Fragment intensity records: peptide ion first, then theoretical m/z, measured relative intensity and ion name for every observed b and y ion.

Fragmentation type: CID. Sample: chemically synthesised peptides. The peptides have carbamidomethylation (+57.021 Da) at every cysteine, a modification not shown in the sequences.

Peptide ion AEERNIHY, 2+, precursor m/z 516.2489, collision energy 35
850.4166 ... 6% = b_7, 831.4108 ... 4% = y_6, 713.3577 ... 39% = b_6, 702.3682 ... 2% = y_5, 600.2736 ... 3% = b_5, 486.2307 ... 3% = b_4, 480.7303 ... 2% = y_7++, 425.7119 ... 100% = b_7++,
416.2090 ... 48% = y_6++, 351.6877 ... 2% = y_5++, 319.1401 ... 14% = y_2, 201.0870 ... 2% = b_2, 182.0812 ... 4% = y_1

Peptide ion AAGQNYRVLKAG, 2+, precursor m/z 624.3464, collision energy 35
1105.6113 ... 2% = y_10, 1101.6163 ... 3% = b_10, 1048.5898 ... 2% = y_9, 973.5214 ... 100% = b_9, 920.5312 ... 10% = y_8, 860.4373 ... 22% = b_8, 806.4883 ... 6% = y_7, 761.3689 ... 8% = b_7,
643.4250 ... 6% = y_6, 605.2678 ... 2% = b_6, 588.8278 ... 5% = y_11++, 586.8304 ... 83% = b_11++, 553.3093 ... 19% = y_10++, 551.3118 ... 16% = b_10++, 524.7985 ... 19% = y_9++, 487.3239 ... 10% = y_5,
460.7693 ... 2% = y_8++, 442.2045 ... 3% = b_5, 430.7223 ... 5% = b_8++, 388.2554 ... 4% = y_4, 381.1881 ... 2% = b_7++, 328.1616 ... 2% = b_4, 275.1714 ... 12% = y_3

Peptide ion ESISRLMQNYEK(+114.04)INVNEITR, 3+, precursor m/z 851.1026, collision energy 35
1492.7754 ... 2% = y_11, 1351.6311 ... 38% = b_11, 1329.7122 ... 9% = y_10, 1222.5885 ... 30% = b_10, 1211.6290 ... 3% = y_19++, 1200.6696 ... 19% = y_9, 1189.0945 ... 6% = b_19++, 1168.1130 ... 1% = y_18++,
1138.5706 ... 15% = b_18++, 1111.5709 ... 12% = y_17++, 1082.0286 ... 14% = b_17++, 1068.0549 ... 3% = y_16++, 1059.5251 ... 30% = b_9, 1017.5073 ... 3% = b_16++, 990.0044 ... 25% = y_15++, 960.4858 ... 54% = b_15++,
958.5316 ... 100% = y_8, 945.4822 ... 36% = b_8, 933.4623 ... 6% = y_14++, 910.9516 ... 21% = b_14++, 867.9421 ... 4% = y_13++, 845.4476 ... 79% = y_7, 817.4236 ... 52% = b_7, 803.9128 ... 25% = y_12++,
797.3881 ... 36% = b_12++, 746.8914 ... 8% = y_11++, 731.4046 ... 62% = y_6, 686.3832 ... 21% = b_6, 676.3192 ... 8% = b_11++, 665.3597 ... 13% = y_10++, 632.3362 ... 96% = y_5, 611.7979 ... 12% = b_10++,
600.8384 ... 35% = y_9++, 573.2991 ... 14% = b_5, 530.2662 ... 7% = b_9++, 518.2933 ... 19% = y_4, 479.7694 ... 2% = y_8++, 473.2448 ... 4% = b_8++, 423.2274 ... 3% = y_7++, 389.2507 ... 18% = y_3,
366.2060 ... 2% = y_6++, 343.6952 ... 1% = b_6++, 330.1660 ... 3% = b_3, 276.1666 ... 10% = y_2, 259.6503 ... 1% = y_4++

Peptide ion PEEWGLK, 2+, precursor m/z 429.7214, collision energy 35
761.3828 ... 61% = y_6, 712.3301 ... 14% = b_6, 632.3402 ... 100% = y_5, 599.2460 ... 7% = b_5, 542.2245 ... 5% = b_4, 503.2976 ... 30% = y_4, 356.1452 ... 21% = b_3, 317.2183 ... 9% = y_3,
260.1969 ... 3% = y_2, 227.1026 ... 30% = b_2, 147.1128 ... 9% = y_1

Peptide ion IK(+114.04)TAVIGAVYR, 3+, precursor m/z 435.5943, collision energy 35
868.5251 ... 4% = b_8, 797.4880 ... 6% = b_7, 740.4665 ... 27% = b_6, 678.3933 ... 6% = y_6, 627.3824 ... 75% = b_5, 596.3458 ... 6% = y_10++, 565.8320 ... 35% = b_10++, 565.3093 ... 100% = y_5,
528.3140 ... 3% = b_4, 508.2878 ... 27% = y_4, 484.3004 ... 28% = b_9++, 475.2769 ... 2% = y_9++, 457.2769 ... 1% = b_3, 424.7531 ... 4% = y_8++, 399.2476 ... 25% = b_7++, 389.2345 ... 2% = y_7++,
370.7369 ... 68% = b_6++, 356.2292 ... 4% = b_2, 339.7003 ... 60% = y_6++, 338.1823 ... 34% = y_2, 314.1949 ... 7% = b_5++, 283.1583 ... 34% = y_5++, 254.6475 ... 5% = y_4++, 219.1290 ... 4% = y_3++,
175.1190 ... 9% = y_1

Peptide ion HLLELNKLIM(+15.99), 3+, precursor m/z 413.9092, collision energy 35
961.5829 ... 1% = b_8, 848.4988 ... 4% = b_7, 747.4433 ... 4% = y_6, 720.4039 ... 6% = b_6, 634.3593 ... 43% = y_5, 606.3610 ... 16% = b_5, 551.8307 ... 1% = y_9++, 537.8372 ... 100% = b_9++,
520.3163 ... 33% = y_4, 495.2886 ... 3% = y_8++, 493.2769 ... 65% = b_4, 481.2951 ... 39% = b_8++, 438.7466 ... 1% = y_7++, 424.7531 ... 4% = b_7++, 392.2214 ... 99% = y_3, 374.2253 ... 20% = y_6++,
364.2343 ... 7% = b_3, 360.7056 ... 7% = b_6++, 317.6833 ... 17% = y_5++, 303.6841 ... 13% = b_5++, 279.1373 ... 21% = y_2, 260.6618 ... 4% = y_4++, 251.1503 ... 3% = b_2, 247.1421 ... 3% = b_4++,
182.6208 ... 1% = b_3++, 166.0532 ... 40% = y_1

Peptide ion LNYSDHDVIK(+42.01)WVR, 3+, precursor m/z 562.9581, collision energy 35
1227.6005 ... 1% = b_10, 1057.4949 ... 3% = b_9, 944.4108 ... 7% = b_8, 845.3424 ... 2% = b_7, 842.5247 ... 1% = y_6, 787.3915 ... 23% = y_12++, 756.8777 ... 4% = b_12++, 743.4563 ... 10% = y_5,
730.3155 ... 100% = b_6, 707.3435 ... 4% = b_11++, 648.8384 ... 26% = y_10++, 630.3722 ... 25% = y_4, 614.3038 ... 9% = b_10++, 605.3224 ... 10% = y_9++, 593.2566 ... 3% = b_5, 547.8089 ... 5% = y_8++,
529.2511 ... 6% = b_9++, 472.7090 ... 5% = b_8++, 460.2667 ... 27% = y_3, 423.1748 ... 3% = b_7++, 391.1976 ... 5% = b_3, 372.2318 ... 8% = y_5++, 315.6897 ... 5% = y_4++, 274.1874 ... 4% = y_2,
230.6370 ... 1% = y_3++, 228.1343 ... 14% = b_2, 175.1190 ... 1% = y_1

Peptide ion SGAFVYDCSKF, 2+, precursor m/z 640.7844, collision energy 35
1136.5081 ... 1% = y_9, 1115.4827 ... 39% = b_10, 1065.4709 ... 14% = y_8, 987.3876 ... 22% = b_9, 918.4026 ... 36% = y_7, 900.3557 ... 10% = b_8, 819.3342 ... 100% = y_6, 740.3250 ... 16% = b_7,
656.2708 ... 30% = y_5, 625.2980 ... 63% = b_6, 597.2684 ... 16% = y_10++, 568.7577 ... 8% = y_9++, 558.2449 ... 34% = b_10++, 541.2439 ... 14% = y_4, 533.2391 ... 13% = y_8++, 462.2347 ... 100% = b_5,
459.7049 ... 1% = y_7++, 410.1707 ... 2% = y_6++, 381.2133 ... 6% = y_3, 363.1663 ... 36% = b_4, 328.6391 ... 1% = y_5++, 294.1812 ... 7% = y_2, 216.0979 ... 13% = b_3

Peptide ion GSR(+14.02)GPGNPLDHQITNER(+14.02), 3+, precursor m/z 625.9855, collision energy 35
1139.5803 ... 1% = y_9, 1102.5388 ... 5% = b_11, 1026.4963 ... 27% = y_8, 965.4799 ... 62% = b_10, 911.4694 ... 21% = y_7, 909.9639 ... 1% = y_16++, 866.4479 ... 2% = y_15++, 850.4530 ... 67% = b_9,
844.4109 ... 31% = b_16++, 781.3895 ... 20% = y_14++, 779.8896 ... 11% = b_15++, 774.4105 ... 56% = y_6, 752.8788 ... 7% = y_13++, 737.3689 ... 23% = b_8, 722.8682 ... 10% = b_14++, 704.3524 ... 8% = y_12++,
675.8417 ... 8% = y_11++, 672.3444 ... 20% = b_13++, 646.3519 ... 77% = y_5, 640.3162 ... 35% = b_7, 618.8202 ... 26% = y_10++, 615.8024 ... 100% = b_12++, 570.2938 ... 11% = y_9++, 551.7731 ... 43% = b_11++,
533.2678 ... 53% = y_4, 526.2732 ... 12% = b_6, 513.7518 ... 14% = y_8++, 483.2436 ... 8% = b_10++, 469.2518 ... 10% = b_5, 456.2383 ... 69% = y_7++, 432.2201 ... 13% = y_3, 425.7301 ... 6% = b_9++,
387.7089 ... 4% = y_6++, 372.1990 ... 2% = b_4, 369.1881 ... 15% = b_8++, 323.6796 ... 1% = y_5++, 318.1772 ... 3% = y_2, 315.1775 ... 3% = b_3, 267.1375 ... 1% = y_4++, 235.1295 ... 2% = b_5++,
216.6137 ... 1% = y_3++, 189.1346 ... 9% = y_1

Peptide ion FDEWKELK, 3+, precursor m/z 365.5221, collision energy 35
703.4138 ... 2% = y_5, 578.2245 ... 1% = b_4, 517.3344 ... 2% = y_4, 474.7267 ... 42% = b_7++, 474.2453 ... 100% = y_7++, 418.1847 ... 6% = b_6++, 416.7318 ... 13% = y_6++, 392.1452 ... 9% = b_3,
389.2395 ... 4% = y_3, 353.6634 ... 3% = b_5++, 352.2105 ... 59% = y_5++, 263.1026 ... 19% = b_2, 260.1969 ... 18% = y_2, 259.1708 ... 2% = y_4++, 147.1128 ... 4% = y_1, 130.6021 ... 3% = y_2++

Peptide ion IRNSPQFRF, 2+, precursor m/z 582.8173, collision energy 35
895.4421 ... 57% = y_7, 843.4471 ... 19% = b_7, 781.3992 ... 29% = y_6, 696.3787 ... 38% = b_6, 694.3671 ... 33% = y_5, 568.3202 ... 24% = b_5, 526.2752 ... 14% = y_8++, 500.2778 ... 100% = b_8++,
471.2674 ... 19% = b_4, 469.2558 ... 14% = y_3, 384.2354 ... 10% = b_3, 322.1874 ... 10% = y_2, 270.1924 ... 14% = b_2

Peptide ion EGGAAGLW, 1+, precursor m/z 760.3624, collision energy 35
574.2984 ... 5% = y_6, 556.2725 ... 100% = b_7, 517.2769 ... 2% = y_5, 446.2398 ... 11% = y_4, 443.1885 ... 9% = b_6, 386.1670 ... 5% = b_5, 375.2027 ... 2% = y_3, 318.1812 ... 2% = y_2,
315.1299 ... 1% = b_4

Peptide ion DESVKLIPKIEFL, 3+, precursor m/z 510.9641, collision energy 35
785.4404 ... 60% = b_7, 746.4447 ... 100% = y_6, 700.3952 ... 69% = b_12++, 672.3563 ... 45% = b_6, 649.3920 ... 2% = y_5, 643.9078 ... 43% = y_11++, 626.8610 ... 15% = b_11++, 600.3917 ... 3% = y_10++,
562.3397 ... 2% = b_10++, 559.2722 ... 3% = b_5, 550.8575 ... 2% = y_9++, 431.1772 ... 7% = b_4, 430.2680 ... 2% = y_7++, 393.2238 ... 33% = b_7++, 373.7260 ... 61% = y_6++, 336.6818 ... 2% = b_6++,
332.1089 ... 1% = b_3, 280.1397 ... 1% = b_5++, 279.1703 ... 6% = y_2, 245.0768 ... 10% = b_2

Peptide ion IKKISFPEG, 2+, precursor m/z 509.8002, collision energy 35
905.5091 ... 9% = y_8, 814.5186 ... 7% = b_7, 777.4141 ... 95% = y_7, 717.4658 ... 64% = b_6, 649.3192 ... 7% = y_6, 570.3973 ... 23% = b_5, 536.2351 ... 10% = y_5, 483.3653 ... 38% = b_4,
472.2842 ... 93% = b_8++, 453.2582 ... 31% = y_8++, 449.2031 ... 37% = y_4, 407.7629 ... 15% = b_7++, 389.2107 ... 1% = y_7++, 370.2813 ... 11% = b_3, 302.1347 ... 100% = y_3, 242.1863 ... 21% = b_2,
205.0819 ... 3% = y_2